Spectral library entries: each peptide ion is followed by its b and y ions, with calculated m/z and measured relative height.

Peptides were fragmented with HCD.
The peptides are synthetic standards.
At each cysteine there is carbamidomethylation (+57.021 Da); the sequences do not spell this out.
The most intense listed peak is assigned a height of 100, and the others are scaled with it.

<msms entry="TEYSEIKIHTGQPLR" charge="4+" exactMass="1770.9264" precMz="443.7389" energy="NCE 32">
<mass>175.119 231.098 288.203 385.256 388.240 404.725 426.211 460.265 514.619 525.314 533.279 570.336 581.856 646.378 671.383 689.894 808.442</mass>
<I>100 46 15 78 18 28 36 20 46 41 24 42 36 44 29 74 39</I>
<label>"y1" "b2" "y2" "y3" "y10^3" "y7^2" "b7^2" "y12^3" "y13^3" "y9^2" "b14^3" "y5" "y10^2" "y11^2" "y6" "y12^2" "y7"</label>
</msms>

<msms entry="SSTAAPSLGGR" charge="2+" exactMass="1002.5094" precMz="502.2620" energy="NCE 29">
<mass>175.071 175.119 232.140 276.119 289.162 293.669 329.188 347.156 364.706 402.246 415.230 418.193 458.746 489.278 515.246 586.331 657.368 715.362 728.405 829.453 916.485</mass>
<I>3 1 1 2 3 15 6 7 1 1 2 7 1 3 1 100 27 1 16 5 1</I>
<label>"b2" "y1" "y2" "b3" "y3" "y6^2" "y7^2" "b4" "y8^2" "y4" "y9^2" "b5" "y10^2" "y5" "b6" "y6" "y7" "b8" "y8" "y9" "y10"</label>
</msms>

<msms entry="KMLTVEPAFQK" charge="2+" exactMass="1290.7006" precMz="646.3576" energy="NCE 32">
<mass>147.113 260.143 275.171 351.696 373.227 400.223 422.240 435.741 460.248 474.274 493.277 509.276 582.310 590.330 702.385 719.372 799.438 818.441 870.475 919.488 1017.544 1032.572 1145.602 1163.613</mass>
<I>15 15 15 1 19 3 19 1 1 7 4 1 1 100 22 24 1 24 18 47 14 58 7 30</I>
<label>"y1" "b2" "y2" "b6^2" "b3" "b7^2" "y3" "b8^2" "y8^2" "b4" "y4" "b9^2" "y10^2" "y5" "b6" "y6" "b7" "y7" "b8" "y8" "b9" "y9" "b10" "y10"</label>
</msms>

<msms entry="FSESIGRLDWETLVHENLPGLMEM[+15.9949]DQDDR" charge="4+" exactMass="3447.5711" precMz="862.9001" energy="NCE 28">
<mass>175.119 235.108 290.146 405.173 528.192 533.231 648.258 661.771 711.338 795.294 842.421 885.944 924.336 934.447 950.465 1005.500 1007.487 1064.029 1141.066 1197.608 1633.822</mass>
<I>48 15 35 16 12 33 45 24 9 37 10 10 35 11 42 35 70 100 62 30 18</I>
<label>"y1" "b2" "y2" "y3" "y8^2" "y4" "y5" "y11^2" "b12^2" "y6" "b22^3" "b15^2" "y7" "b24^3" "b16^2" "b9" "b17^2" "b18^2" "b20^2" "b21^2" "b14"</label>
</msms>

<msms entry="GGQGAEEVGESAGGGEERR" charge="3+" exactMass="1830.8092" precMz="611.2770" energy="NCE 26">
<mass>115.050 166.114 175.119 243.109 300.130 331.220 371.167 380.688 416.207 459.723 500.210 524.244 552.755 602.289 629.253 666.811 728.321 731.332 766.850 795.361 859.390</mass>
<I>4 1 1 9 6 1 4 1 1 3 1 2 22 20 1 26 1 48 25 100 2</I>
<label>"b2" "y2^2" "y1" "b3" "b4" "y2" "b5" "y7^2" "y8^2" "y9^2" "b6" "y10^2" "y11^2" "y12^2" "b7" "y13^2" "b8" "y14^2" "y15^2" "y16^2" "y17^2"</label>
</msms>

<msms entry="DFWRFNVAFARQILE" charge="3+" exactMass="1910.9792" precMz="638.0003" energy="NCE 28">
<mass>148.060 261.145 433.701 483.235 518.754 605.283 705.857 729.425 769.886 825.449 826.428 866.394 876.494 882.970 947.531 965.463 1036.500</mass>
<I>61 20 12 23 15 9 7 22 37 28 100 24 49 70 17 14 12</I>
<label>"y1" "y2" "b6^2" "b7^2" "b8^2" "b4" "b11^2" "y6" "b12^2" "y13^2" "b13^2" "b6" "y7" "b14^2" "y8" "b7" "b8"</label>
</msms>

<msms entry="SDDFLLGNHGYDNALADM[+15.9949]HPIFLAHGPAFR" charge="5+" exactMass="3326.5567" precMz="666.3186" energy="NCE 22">
<mass>203.066 318.093 342.682 378.201 465.162 490.277 503.931 528.741 542.273 547.299 565.952 578.246 603.647 610.273 613.346 627.326 665.340 667.786 681.875 691.330 703.683 724.807 748.351 755.393 755.395 758.037 760.326 777.044 812.906 822.731 848.425 860.745 879.752 904.967 909.900 917.447 955.141</mass>
<I>100 95 8 3 49 8 24 2 3 19 23 59 35 5 17 12 13 3 7 38 16 3 3 9 9 6 14 12 10 2 31 4 10 7 4 4 2</I>
<label>"b2" "b3" "y6^2" "y7^2" "b4" "y4" "y13^3" "b10^2" "y14^3" "y5" "y15^3" "b5" "y16^3" "b11^2" "y11^2" "y17^3" "y18^3" "b12^2" "y12^2" "b6" "y19^3" "b13^2" "b7" "y13^2" "y7" "y20^3" "b14^2" "y21^3" "y14^2" "y22^3" "y15^2" "y23^3" "y24^3" "y16^2" "b17^2" "y25^3" "y26^3"</label>
</msms>

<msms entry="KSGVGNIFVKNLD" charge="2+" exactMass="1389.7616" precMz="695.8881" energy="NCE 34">
<mass>134.045 216.134 247.129 273.156 328.690 361.172 372.224 402.224 429.246 489.267 515.806 543.289 572.827 588.325 588.335 629.369 656.373 735.404 803.441 848.488 902.509 962.531 1019.552 1030.604 1144.647 1175.642 1262.674</mass>
<I>5 27 30 11 3 19 24 5 11 100 5 36 73 28 28 30 65 15 57 4 84 3 7 23 2 4 4</I>
<label>"y1" "b2" "y2" "b3" "b7^2" "y3" "b4" "b8^2" "b5" "y4" "b10^2" "b6" "b11^2" "y11^2" "y5" "b12^2" "b7" "y6" "b8" "y7" "b9" "y8" "y9" "b10" "b11" "y11" "y12"</label>
</msms>

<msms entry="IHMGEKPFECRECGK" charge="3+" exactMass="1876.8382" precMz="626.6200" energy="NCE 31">
<mass>147.113 204.134 251.150 364.165 382.191 405.173 493.208 568.255 591.755 615.276 649.309 655.803 720.324 748.835 809.339 814.355 866.374 882.884 938.382 1085.450 1182.503</mass>
<I>7 4 49 6 11 6 2 2 14 4 1 12 2 37 3 100 2 6 4 2 27</I>
<label>"y1" "y2" "b2" "y3" "b3" "y6^2" "y4" "b5" "y9^2" "b10^2" "y5" "y10^2" "y11^2" "y12^2" "y6" "y13^2" "b14^2" "y14^2" "y7" "y8" "y9"</label>
</msms>

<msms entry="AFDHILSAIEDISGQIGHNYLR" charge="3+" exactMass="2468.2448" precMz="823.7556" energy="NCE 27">
<mass>175.119 471.199 549.285 565.309 572.797 584.283 606.798 629.339 697.367 706.856 751.373 759.390 784.399 799.396 843.434 855.436 872.474 886.950 943.492 952.979 1000.034 1000.532 1057.554 1097.563 1144.586 1212.589</mass>
<I>20 33 10 13 29 48 24 12 16 11 35 63 14 12 19 18 20 45 100 12 43 47 14 17 44 26</I>
<label>"y1" "b4" "b10^2" "y4" "y10^2" "b5" "b11^2" "y11^2" "b6" "b13^2" "y13^2" "y6" "b7" "b15^2" "y15^2" "b8" "y7" "y16^2" "y17^2" "b18^2" "y18^2" "y8" "y9" "b10" "y10" "b11"</label>
</msms>

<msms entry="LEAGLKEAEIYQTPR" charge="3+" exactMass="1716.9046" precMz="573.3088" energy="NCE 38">
<mass>175.119 243.134 272.172 314.171 371.193 373.219 501.278 617.825 664.341 738.396 777.425 812.451 906.468 941.494 977.505 1054.578 1106.548</mass>
<I>87 64 41 9 13 39 81 21 100 26 36 11 26 24 48 14 56</I>
<label>"y1" "b2" "y2" "b3" "b4" "y3" "y4" "y10^2" "y5" "y13^2" "y6" "b8" "y7" "b9" "y8" "b10" "y9"</label>
</msms>

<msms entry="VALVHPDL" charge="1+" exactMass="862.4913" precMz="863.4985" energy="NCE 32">
<mass>171.113 284.197 344.182 383.265 481.241 520.324 580.309 617.377 693.393 732.404 764.430</mass>
<I>11 60 46 26 41 100 7 3 4 7 3</I>
<label>"b2" "b3" "y3" "b4" "y4" "b5" "y5" "b6" "y6" "b7" "y7"</label>
</msms>